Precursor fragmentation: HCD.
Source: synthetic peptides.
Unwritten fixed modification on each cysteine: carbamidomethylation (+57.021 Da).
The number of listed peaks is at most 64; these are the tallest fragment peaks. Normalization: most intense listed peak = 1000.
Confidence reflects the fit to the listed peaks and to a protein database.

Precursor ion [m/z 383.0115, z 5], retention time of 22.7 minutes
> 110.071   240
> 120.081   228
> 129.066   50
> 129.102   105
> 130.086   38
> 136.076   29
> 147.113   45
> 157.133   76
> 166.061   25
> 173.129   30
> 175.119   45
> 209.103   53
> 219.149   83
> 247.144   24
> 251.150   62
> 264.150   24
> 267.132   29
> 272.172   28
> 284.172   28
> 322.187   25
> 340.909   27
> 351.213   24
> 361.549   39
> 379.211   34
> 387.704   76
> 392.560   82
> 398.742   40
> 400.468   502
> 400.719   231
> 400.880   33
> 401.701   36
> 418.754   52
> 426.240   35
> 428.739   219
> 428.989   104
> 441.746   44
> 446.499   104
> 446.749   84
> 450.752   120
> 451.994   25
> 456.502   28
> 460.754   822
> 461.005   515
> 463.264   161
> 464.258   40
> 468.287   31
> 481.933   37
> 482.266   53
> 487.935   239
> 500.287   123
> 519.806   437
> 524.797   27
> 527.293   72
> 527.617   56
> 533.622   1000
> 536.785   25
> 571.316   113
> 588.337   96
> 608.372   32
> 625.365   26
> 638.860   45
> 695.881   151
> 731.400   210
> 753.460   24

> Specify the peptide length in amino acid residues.
Length: 18 residues.

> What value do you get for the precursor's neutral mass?
It comes to 1910.021 Da, via (m/z − 1.00728) × 5.

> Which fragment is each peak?
y(14)^3 = 533.62, y(9)^2 = 519.81, Imm-H = 110.07, y(13)^3 = 487.94, y(13)^2 = 731.40, y(8)^2 = 463.26, y(12)^2 = 695.88, y(15)^3 = 571.32, y(10)^2 = 588.34, y(10)^3 = 392.56, y(5) = 527.29, internal IH = 251.15, internal HA = 209.10, b(2) = 129.07, y(1) = 175.12, y(11)^2 = 638.86, y(12)^3 = 464.26, y(7)^2 = 398.74, y(11)^3 = 426.24, internal GAIH = 379.21, y(2) = 272.17, internal AIH = 322.19, y(5)^2 = 264.15

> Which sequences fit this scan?
AGAIHANTHLERIPASPR
Conf.: confident, 99%

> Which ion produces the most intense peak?
The identity of the m/z 533.622 peak is y(14)^3: the last 14 residues (HANTHLERIPASPR), charge 3+.

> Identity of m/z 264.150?
m/z 264.150: y(5)^2, the last 5 residues (PASPR), charge 2+.

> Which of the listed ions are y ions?
y1, y2, y5, y7, y8, y9, y10, y11, y12, y13, y14 and y15.

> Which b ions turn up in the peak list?
b2.